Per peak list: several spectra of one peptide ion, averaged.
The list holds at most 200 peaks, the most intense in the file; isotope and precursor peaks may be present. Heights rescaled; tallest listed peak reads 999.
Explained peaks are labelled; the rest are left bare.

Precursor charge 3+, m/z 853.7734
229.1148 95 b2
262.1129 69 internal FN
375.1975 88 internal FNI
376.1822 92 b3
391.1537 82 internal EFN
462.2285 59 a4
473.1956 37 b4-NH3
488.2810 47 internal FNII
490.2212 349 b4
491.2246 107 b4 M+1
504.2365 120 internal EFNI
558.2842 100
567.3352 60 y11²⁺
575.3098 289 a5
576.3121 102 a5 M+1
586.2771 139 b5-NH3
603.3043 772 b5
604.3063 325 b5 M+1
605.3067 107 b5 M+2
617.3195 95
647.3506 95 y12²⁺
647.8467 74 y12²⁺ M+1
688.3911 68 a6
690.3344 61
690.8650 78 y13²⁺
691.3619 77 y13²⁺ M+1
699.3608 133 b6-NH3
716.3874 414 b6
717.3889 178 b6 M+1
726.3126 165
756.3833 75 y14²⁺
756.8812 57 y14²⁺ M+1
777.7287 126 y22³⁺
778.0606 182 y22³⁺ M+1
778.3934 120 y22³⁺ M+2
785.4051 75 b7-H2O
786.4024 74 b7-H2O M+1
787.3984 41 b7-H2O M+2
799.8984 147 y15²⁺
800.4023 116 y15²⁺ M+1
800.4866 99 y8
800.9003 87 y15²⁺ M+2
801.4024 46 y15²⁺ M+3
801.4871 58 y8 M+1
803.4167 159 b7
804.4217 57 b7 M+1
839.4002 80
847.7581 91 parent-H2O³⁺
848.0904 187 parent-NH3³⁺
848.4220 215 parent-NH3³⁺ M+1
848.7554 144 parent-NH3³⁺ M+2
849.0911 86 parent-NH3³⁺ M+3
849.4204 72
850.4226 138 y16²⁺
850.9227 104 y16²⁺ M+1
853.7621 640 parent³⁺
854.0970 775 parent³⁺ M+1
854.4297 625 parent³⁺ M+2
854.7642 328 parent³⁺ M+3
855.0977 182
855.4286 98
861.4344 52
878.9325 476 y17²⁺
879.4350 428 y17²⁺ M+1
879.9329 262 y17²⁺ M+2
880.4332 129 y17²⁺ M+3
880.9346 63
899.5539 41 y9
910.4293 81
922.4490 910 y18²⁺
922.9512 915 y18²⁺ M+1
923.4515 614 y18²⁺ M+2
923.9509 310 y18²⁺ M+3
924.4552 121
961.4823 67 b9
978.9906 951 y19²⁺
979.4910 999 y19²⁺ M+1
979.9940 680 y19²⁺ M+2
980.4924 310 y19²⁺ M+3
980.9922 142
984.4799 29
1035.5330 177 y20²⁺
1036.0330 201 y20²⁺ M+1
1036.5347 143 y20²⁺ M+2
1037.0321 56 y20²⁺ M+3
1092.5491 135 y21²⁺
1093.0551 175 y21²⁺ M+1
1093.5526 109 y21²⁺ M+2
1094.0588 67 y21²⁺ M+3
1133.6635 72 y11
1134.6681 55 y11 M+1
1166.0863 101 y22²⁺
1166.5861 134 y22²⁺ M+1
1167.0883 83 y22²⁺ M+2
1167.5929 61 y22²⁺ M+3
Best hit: VEFNIISGTSMSC(+57.02)PHVSGLAALLR (high, 99%)
Formula: C111H183N31O34S2
Calculated monoisotopic mass: 2558.2985 Da
Explained intensity: 93%
Backbone bonds with an ion: 14 of 23
Residues whose order the peaks leave open: V1-E2, P14-H15, S17-R24

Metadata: The analysed material came from Zea mays. Fragmentation was done with CID.